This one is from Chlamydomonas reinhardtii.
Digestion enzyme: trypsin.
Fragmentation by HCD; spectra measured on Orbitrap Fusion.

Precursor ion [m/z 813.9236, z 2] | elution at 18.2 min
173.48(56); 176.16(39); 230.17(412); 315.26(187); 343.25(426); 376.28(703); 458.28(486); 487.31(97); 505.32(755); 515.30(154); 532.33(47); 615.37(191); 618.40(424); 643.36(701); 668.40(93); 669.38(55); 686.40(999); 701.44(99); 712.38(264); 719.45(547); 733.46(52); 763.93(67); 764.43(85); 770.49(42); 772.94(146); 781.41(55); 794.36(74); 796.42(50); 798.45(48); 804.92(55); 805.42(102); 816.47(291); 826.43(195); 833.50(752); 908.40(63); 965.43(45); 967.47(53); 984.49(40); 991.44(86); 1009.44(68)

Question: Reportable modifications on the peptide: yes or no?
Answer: Yes. Modification entry: a TMT 6/10/11-plex tag on the N-terminus, trioxidation on C5 and a TMT 6/10/11-plex tag on K10.

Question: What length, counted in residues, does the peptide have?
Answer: The peptide has 10 residues.

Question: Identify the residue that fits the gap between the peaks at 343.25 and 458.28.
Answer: Spacing 115.03 -> aspartate (D), residue mass 115.03.

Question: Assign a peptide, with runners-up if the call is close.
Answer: {"(tmt)-LDGQC(triox)NTLEK(tmt)": "good"}

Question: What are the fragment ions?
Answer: 505.32 y2, 833.50 y5, 376.28 y1, 643.36 b4, 719.45 y4, 458.28 b2, 343.25 b1, 618.40 y3, 230.17 intact tag, 816.47 y5-NH3, 615.37 a4, 315.26 a1, 515.30 b3, 805.42 prec-NH3^2, 701.44 y4-H2O, 487.31 a3, 991.44 b7-H2O, 794.36 b5, 1009.44 b7, 908.40 b6, 804.92 prec-H2O^2, 967.47 y6-NH3, 984.49 y6

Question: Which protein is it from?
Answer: Pherophorin domain-containing protein (CHLRE_12g549000v5, A8IYF5), residues 141 to 150 (not unique: other genes encoding it, 1).

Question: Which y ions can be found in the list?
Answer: y1, y2, y3, y4, y5 and y6.